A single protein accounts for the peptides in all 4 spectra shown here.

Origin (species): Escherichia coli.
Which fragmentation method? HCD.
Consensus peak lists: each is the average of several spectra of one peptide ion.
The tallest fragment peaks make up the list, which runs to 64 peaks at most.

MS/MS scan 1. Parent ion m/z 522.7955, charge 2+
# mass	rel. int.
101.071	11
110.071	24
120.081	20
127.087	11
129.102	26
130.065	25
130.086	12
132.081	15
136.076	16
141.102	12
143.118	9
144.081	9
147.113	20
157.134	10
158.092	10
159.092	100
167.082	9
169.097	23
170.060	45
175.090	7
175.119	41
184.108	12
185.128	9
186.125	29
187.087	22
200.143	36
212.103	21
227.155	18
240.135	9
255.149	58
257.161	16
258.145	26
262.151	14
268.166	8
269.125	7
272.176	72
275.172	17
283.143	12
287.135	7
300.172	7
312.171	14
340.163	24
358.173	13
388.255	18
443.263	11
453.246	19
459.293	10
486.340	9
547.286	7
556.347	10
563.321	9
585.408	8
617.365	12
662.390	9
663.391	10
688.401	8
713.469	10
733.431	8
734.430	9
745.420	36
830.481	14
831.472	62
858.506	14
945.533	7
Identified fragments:
147.113,y1 +K
275.172,y2 +Q
388.255,y3 +L
459.293,y4 +A
617.365,y6 +GT
688.401,y7 +A
745.420,y8 +G
858.506,y9 +L
300.172,b2 +WL
129.102,y1-H2O
130.086,y1-NH3
257.161,y2-H2O
258.145,y2-NH3
272.176,a2
287.135,internal GAGT
101.071,imm Q
159.092,imm W
Likeliest peptide: WLGAGTALQK - 99%

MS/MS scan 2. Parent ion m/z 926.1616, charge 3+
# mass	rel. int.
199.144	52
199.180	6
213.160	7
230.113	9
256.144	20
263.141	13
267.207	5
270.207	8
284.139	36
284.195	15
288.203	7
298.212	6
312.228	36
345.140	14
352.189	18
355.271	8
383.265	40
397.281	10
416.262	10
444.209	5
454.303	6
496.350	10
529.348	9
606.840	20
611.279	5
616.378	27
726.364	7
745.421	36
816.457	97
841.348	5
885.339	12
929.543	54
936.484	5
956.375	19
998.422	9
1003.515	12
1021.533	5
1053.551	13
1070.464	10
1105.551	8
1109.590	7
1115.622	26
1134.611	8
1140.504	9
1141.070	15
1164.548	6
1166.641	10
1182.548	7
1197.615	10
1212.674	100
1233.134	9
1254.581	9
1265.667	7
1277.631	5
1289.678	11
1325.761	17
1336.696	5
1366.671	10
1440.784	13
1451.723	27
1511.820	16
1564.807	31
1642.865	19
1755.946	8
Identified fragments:
288.203,y2 +LR
416.262,y3 +Q
529.348,y4 +I
616.378,y5 +S
745.421,y6 +E
816.457,y7 +A
929.543,y8 +I
1115.622,y9 +W
1212.674,y10 +P
606.840,y10 2+
1325.761,y11 +L
1440.784,y12 +D
1511.820,y13 +A
1642.865,y14 +M
1755.946,y15 +L
1105.551,y19 2+
1141.070,y20 2+ +A
1197.615,y21 2+ +I
1233.134,y22 2+ +A
1289.678,y23 2+ +L
199.144,b2 +VV
312.228,b3 +L
383.265,b4 +A
496.350,b5 +I
1021.533,b10
1134.611,b11 +L
1265.667,b12 +M
1336.696,b13 +A
1451.723,b14 +D
726.364,b14 2+
1564.807,b15 +L
1003.515,b10-H2O
355.271,a4
213.160,internal VL
256.144,internal PW-CO
284.139,internal PW
284.195,internal VLA
298.212,internal LAI
397.281,internal VLAI
Likeliest peptide: VVLAIAN[+0.9840]DSHLMADLPWIAESIQLR - 99%

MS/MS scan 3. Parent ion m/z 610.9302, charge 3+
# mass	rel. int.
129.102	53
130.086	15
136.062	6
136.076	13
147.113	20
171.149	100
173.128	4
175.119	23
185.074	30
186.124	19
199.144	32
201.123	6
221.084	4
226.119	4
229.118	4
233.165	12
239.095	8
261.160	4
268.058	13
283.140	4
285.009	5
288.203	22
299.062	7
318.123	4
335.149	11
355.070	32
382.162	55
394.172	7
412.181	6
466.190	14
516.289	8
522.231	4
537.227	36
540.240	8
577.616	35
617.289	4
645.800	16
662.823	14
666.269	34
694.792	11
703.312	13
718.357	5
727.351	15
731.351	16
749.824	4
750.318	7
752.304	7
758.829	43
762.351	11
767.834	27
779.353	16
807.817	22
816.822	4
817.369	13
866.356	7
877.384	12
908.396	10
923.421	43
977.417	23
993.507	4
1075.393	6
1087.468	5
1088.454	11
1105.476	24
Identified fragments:
175.119,y1 +R
335.149,y2 +C[+57.0215]
466.190,y3 +M
537.227,y4 +A
666.269,y5 +E
779.353,y6 +L
908.396,y7 +E
1075.393,y8 +S[+79.9663]
694.792,y11 2+ +GKQ
752.304,y12 2+ +D
816.822,y13 2+ +E
866.356,y14 2+ +V
199.144,b2 +VV
318.123,y2-NH3
977.417,y8-H3PO4
1105.476,y9-H3PO4
617.289,y10-H3PO4 2+
645.800,y11-H3PO4 2+
703.312,y12-H3PO4 2+
767.834,y13-H3PO4 2+
807.817,y13-H2O 2+
817.369,y14-H3PO4 2+
171.149,a2
186.124,internal GK
201.123,internal VE-CO
229.118,internal VE
Likeliest peptide: VVEDGKQS[+79.9663]ELEAMC[+57.0215]R - 99%

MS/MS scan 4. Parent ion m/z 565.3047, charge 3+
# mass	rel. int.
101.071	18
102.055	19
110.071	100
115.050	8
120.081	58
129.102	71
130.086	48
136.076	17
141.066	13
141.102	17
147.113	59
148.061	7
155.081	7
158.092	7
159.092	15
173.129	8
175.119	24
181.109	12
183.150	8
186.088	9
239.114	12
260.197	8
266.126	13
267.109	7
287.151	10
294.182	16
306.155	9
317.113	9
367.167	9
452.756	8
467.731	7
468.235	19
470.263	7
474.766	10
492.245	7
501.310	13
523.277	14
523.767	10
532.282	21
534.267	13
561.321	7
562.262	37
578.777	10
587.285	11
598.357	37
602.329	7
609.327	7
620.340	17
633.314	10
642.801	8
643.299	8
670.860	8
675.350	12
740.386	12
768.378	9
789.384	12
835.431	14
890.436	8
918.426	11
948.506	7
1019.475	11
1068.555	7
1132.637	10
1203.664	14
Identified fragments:
523.277,y5
620.340,y6 +P
835.431,y8 +SQ
948.506,y9 +L
474.766,y9 2+
1132.637,y11 +AL
1203.664,y12 +A
602.329,y12 2+
670.860,y13 2+ +H
115.050,b2 +GG
186.088,b3 +A
562.262,b7
633.314,b8 +A
158.092,a3
306.155,internal PAH
561.321,internal PAHAAL
101.071,imm Q
110.071,imm H
Likeliest peptide: GGAPAHAALLSQPPGSLK, carrying a sodium ion in place of a proton (+21.982 Da) at an undetermined site - 99%

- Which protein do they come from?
  Phosphoenolpyruvate carboxylase (ppc, P00864).

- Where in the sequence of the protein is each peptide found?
  GGAPAHAALLSQPPGSLK (588-605), WLGAGTALQK (731-740), VVEDGKQSELEAMCR (741-755), VVLAIANDSHLMADLPWIAESIQLR (808-832).

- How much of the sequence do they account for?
  The protein has 883 residues and they cover 68 of them (8%).